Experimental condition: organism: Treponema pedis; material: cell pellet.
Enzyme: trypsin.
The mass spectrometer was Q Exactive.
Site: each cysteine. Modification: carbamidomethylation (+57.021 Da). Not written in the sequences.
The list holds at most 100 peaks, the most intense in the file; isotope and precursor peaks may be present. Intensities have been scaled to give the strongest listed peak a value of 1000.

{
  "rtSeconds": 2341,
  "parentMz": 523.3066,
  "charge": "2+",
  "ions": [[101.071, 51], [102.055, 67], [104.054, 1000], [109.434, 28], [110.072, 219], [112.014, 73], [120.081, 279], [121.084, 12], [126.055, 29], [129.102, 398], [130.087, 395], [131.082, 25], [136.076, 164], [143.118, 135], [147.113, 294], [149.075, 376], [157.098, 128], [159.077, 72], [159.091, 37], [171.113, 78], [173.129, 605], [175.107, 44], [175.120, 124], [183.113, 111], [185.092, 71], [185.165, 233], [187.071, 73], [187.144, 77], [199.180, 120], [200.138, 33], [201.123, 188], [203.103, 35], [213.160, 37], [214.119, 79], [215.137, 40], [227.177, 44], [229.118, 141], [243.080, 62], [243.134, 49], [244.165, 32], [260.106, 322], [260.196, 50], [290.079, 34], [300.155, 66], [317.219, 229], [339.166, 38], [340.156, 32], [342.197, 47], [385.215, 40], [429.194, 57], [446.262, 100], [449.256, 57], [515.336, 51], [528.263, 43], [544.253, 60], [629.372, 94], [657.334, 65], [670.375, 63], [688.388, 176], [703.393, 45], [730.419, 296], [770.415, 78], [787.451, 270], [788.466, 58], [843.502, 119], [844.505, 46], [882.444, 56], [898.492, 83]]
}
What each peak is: y1 = 175.120, y4 = 515.336, y5 = 629.372, y6 = 730.419, y7 = 843.502, b2 = 203.103, y3-NH3 = 385.215, b2-H2O = 185.092, a2 = 175.107, y7 isotope = 844.505
Assignment: TTITNLINR - 0.90
Modifications: none | Formula: C44H80N14O15 | Matched intensity: 11% | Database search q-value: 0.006